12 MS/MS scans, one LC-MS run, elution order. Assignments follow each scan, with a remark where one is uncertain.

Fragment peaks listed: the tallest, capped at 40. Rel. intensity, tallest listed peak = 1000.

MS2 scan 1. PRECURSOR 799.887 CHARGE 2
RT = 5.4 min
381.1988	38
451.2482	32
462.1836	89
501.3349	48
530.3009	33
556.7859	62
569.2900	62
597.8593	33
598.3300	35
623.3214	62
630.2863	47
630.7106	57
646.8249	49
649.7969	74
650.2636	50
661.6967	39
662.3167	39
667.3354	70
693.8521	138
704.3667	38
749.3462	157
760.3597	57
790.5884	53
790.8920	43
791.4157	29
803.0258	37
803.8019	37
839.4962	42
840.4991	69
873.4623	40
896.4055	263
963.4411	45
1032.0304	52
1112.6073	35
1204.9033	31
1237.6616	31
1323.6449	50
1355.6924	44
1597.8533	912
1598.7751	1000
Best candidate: SSTADKIFEGNSNTK
Conf.: good, 90%
Residues whose order the peaks leave open: S1-T3, A4-D5, K6-I7, E9-K15
Assigned peaks: 749.3462: y7, 896.4055: y8, 569.2900: y10++, 1323.6449: y12, 662.3167: y12++, 462.1836: b5, 790.8920: precursor-H2O++

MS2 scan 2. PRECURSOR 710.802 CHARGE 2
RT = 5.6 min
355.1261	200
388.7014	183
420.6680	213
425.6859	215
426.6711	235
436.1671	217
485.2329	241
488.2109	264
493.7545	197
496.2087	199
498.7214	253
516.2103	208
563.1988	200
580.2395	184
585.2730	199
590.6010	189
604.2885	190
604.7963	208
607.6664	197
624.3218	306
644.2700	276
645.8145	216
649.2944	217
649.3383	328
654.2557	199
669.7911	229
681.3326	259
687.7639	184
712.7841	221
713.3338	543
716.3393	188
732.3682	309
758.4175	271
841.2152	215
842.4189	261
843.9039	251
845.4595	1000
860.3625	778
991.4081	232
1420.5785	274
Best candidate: LSNDMM(ox)GAYAGM(ox)K
Conf.: good, 85%
Residues whose order the peaks leave open: S2-D4, G7-A8, Y9-K13
Assigned peaks: 585.2730: y5, 713.3338: y7, 860.3625: y8, 991.4081: y9, 496.2087: y9++, 654.2557: y12++, 644.2700: b6-CH4SO

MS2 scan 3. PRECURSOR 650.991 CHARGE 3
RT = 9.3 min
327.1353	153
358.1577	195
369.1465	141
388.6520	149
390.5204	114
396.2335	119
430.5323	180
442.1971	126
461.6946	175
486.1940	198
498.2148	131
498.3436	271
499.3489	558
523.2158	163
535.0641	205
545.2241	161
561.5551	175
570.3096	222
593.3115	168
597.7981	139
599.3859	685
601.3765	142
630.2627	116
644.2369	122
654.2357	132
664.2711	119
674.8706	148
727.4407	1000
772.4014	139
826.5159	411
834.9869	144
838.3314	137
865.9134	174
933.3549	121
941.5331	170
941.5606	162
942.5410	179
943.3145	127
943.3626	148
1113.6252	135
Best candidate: NM(ox)EASSTTTADVQTPILR
Conf.: good, 90%
Residues whose order the peaks leave open: N1-T8, T9-A10, P15-R18
Assigned peaks: 498.3436: y4, 599.3859: y5, 727.4407: y6, 826.5159: y7, 941.5331: y8, 1113.6252: y10, 838.3314: b8, 772.4014: y15-NH3++, 942.5410: y8 M+1

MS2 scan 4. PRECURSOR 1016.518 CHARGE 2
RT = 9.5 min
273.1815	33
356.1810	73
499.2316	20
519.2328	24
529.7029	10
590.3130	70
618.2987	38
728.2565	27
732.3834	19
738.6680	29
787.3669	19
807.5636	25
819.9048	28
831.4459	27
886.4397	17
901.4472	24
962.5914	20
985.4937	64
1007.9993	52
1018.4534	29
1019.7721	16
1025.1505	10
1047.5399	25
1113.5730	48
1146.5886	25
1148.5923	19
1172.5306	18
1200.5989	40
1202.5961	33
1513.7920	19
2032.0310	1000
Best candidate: FAHYVITSQVVNSANEPR
Conf.: good, 90%
Residues whose order the peaks leave open: F1-Y4, I6-T7, N12-R18
Assigned peaks: 787.3669: y7, 886.4397: y8, 985.4937: y9, 1113.5730: y10, 1200.5989: y11, 1513.7920: y14, 519.2328: b4, 618.2987: b5, 1047.5399: b9, 1146.5886: b10, 901.4472: b8-H2O, 1007.9993: precursor-NH3++, 2032.0310: precursor

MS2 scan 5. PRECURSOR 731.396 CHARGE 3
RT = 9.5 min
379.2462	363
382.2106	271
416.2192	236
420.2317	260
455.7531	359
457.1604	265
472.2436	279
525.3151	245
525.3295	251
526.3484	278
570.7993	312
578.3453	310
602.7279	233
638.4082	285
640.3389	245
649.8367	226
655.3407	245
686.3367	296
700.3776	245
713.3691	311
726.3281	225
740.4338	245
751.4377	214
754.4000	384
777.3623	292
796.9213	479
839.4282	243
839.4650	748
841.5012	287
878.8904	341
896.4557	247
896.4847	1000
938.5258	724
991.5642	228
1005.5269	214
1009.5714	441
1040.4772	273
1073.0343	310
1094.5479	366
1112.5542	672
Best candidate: LASEAKPAAVAAESEEIGAHIK
Conf.: good, 90%
Residues whose order the peaks leave open: L1-A5, P7-A9, E13-S14, G18-K22
Assigned peaks: 525.3151: y5, 638.4082: y6, 896.4847: y8, 1112.5542: y10, 796.9213: y16++, 472.2436: b5, 839.4650: b9, 420.2317: b9++, 938.5258: b10, 1009.5714: b11, 713.3691: b15++, 379.2462: y3-H2O, 1094.5479: y10-H2O, 991.5642: b11-H2O, 640.3389: b14-NH3++

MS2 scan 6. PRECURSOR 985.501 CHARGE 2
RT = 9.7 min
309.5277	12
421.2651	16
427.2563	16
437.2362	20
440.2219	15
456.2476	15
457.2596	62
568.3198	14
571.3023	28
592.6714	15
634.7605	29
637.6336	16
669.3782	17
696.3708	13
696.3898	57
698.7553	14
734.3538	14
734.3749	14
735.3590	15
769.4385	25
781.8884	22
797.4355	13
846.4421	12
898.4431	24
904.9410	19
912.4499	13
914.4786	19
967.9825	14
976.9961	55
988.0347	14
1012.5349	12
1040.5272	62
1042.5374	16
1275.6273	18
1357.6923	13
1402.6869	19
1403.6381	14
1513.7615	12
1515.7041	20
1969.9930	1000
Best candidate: GHIFLQTDQPVYNPGQR
Conf.: firm, 99%
Residues whose order the peaks leave open: G1-L5, P10-V11, P14-Q16
Assigned peaks: 457.2596: y4, 571.3023: y5, 734.3538: y6, 1402.6869: y12, 568.3198: b5, 696.3898: b6, 797.4355: b7, 912.4499: b8, 1040.5272: b9, 1513.7615: b13, 898.4431: b16++, 440.2219: y4-NH3, 437.2362: b4-H2O, 769.4385: a7, 1012.5349: a9, 976.9961: precursor-NH3++

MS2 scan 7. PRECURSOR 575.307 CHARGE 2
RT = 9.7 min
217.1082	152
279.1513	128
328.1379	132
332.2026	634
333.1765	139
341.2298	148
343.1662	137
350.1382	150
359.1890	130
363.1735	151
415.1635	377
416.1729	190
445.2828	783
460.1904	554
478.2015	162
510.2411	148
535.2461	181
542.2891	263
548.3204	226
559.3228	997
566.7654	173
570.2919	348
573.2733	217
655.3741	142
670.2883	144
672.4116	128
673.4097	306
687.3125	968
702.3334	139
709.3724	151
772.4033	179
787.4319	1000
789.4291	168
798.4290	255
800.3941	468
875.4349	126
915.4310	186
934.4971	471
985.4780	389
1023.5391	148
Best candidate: QSFDLNINAK
Conf.: firm, 99%
Residues whose order the peaks leave open: Q1-S2, N8-K10
Assigned peaks: 332.2026: y3, 445.2828: y4, 559.3228: y5, 672.4116: y6, 787.4319: y7, 934.4971: y8, 363.1735: b3, 478.2015: b4, 542.2891: y5-NH3, 655.3741: y6-NH3, 460.1904: b4-H2O, 573.2733: b5-H2O, 687.3125: b6-H2O, 800.3941: b7-H2O, 915.4310: b8-NH3, 985.4780: b9-H2O, 343.1662: internal DLN, 350.1382: internal SFD

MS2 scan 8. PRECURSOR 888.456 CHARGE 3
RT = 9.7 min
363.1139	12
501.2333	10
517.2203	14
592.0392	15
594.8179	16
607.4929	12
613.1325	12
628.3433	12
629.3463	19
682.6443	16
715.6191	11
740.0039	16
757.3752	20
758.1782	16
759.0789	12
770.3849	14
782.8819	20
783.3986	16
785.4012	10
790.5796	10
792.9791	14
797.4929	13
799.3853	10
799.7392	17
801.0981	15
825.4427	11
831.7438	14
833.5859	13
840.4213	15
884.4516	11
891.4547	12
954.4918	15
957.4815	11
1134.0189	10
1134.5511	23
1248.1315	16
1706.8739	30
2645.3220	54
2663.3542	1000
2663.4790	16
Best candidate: VAVKDEDSIHWQRPEIQLQEDK
Conf.: tentative, 60%
Assigned peaks: 628.3433: y10++, 785.4012: y12++, 1706.8739: y13, 757.3752: b7, 957.4815: b9, 782.8819: b13++, 501.2333: y4-H2O, 2663.3542: precursor

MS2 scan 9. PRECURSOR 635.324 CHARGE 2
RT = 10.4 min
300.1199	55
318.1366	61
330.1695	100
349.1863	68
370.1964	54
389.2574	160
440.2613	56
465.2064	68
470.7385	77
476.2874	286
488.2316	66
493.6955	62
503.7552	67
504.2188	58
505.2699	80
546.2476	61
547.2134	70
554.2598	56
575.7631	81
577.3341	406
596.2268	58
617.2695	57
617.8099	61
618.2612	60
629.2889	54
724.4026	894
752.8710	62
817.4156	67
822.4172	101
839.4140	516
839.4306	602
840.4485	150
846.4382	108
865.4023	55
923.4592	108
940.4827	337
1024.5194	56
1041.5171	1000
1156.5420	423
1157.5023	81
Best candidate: LDTTDFTSTIR
Conf.: firm, 99%
Residues whose order the peaks leave open: T9-R11
Assigned peaks: 389.2574: y3, 476.2874: y4, 577.3341: y5, 724.4026: y6, 839.4306: y7, 940.4827: y8, 470.7385: y8++, 1041.5171: y9, 1156.5420: y10, 330.1695: b3, 546.2476: b5, 822.4172: y7-NH3, 923.4592: y8-NH3, 1024.5194: y9-NH3

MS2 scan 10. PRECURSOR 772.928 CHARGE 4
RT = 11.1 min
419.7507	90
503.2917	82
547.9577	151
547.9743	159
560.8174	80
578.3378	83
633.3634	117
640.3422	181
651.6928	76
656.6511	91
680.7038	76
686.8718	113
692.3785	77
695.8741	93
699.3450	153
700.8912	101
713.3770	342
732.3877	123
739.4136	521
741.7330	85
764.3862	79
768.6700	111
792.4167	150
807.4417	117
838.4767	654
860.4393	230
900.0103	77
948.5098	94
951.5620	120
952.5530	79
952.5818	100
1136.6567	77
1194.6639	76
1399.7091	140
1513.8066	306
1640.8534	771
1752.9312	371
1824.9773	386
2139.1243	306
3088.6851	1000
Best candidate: HLLHTVNRPDSELQLAAGNALVVHENLK
Conf.: good, 90%
Residues whose order the peaks leave open: H1-E12, L13-Q14, L15-A16, N19-A20, E25-K28
Assigned peaks: 503.2917: y4, 640.3422: y5, 739.4136: y6, 838.4767: y7, 419.7507: y7++, 951.5620: y8, 1136.6567: y10, 1399.7091: b12, 1640.8534: b14, 1824.9773: b16, 948.5098: b17++, 651.6928: b18+++, 713.3770: b20+++, 768.6700: precursor-NH3++++, 3088.6851: precursor

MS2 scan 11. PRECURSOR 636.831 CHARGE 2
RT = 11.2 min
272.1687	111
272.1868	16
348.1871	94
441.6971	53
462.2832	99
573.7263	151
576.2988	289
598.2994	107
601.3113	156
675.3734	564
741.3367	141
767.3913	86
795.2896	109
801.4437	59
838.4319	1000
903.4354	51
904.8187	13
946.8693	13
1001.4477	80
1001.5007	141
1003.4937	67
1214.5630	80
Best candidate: SALYYVDLSGGK
Conf.: good, 90%
Residues whose order the peaks leave open: S1-L3, D7-L8, S9-K12
Assigned peaks: 348.1871: y4, 576.2988: y6, 675.3734: y7, 838.4319: y8, 1001.5007: y9

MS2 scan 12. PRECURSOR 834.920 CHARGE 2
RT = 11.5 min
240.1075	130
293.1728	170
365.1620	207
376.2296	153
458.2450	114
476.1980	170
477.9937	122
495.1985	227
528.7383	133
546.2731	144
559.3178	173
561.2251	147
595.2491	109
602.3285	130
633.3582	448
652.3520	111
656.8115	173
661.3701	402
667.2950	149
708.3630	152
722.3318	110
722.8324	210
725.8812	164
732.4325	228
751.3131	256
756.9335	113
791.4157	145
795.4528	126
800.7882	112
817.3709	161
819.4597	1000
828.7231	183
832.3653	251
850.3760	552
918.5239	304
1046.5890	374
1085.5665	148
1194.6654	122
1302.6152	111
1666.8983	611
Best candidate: SMEQFQVSVSVAAASK
Conf.: firm, 99%
Residues whose order the peaks leave open: Q4-F5, S10-K16
Assigned peaks: 633.3582: y7, 732.4325: y8, 819.4597: y9, 918.5239: y10, 1046.5890: y11, 661.3701: y13++, 725.8812: y14++, 791.4157: y15++, 751.3131: b6, 850.3760: b7, 652.3520: y13-H2O++, 832.3653: b7-H2O

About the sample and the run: Proteins were cut into peptides with trypsin.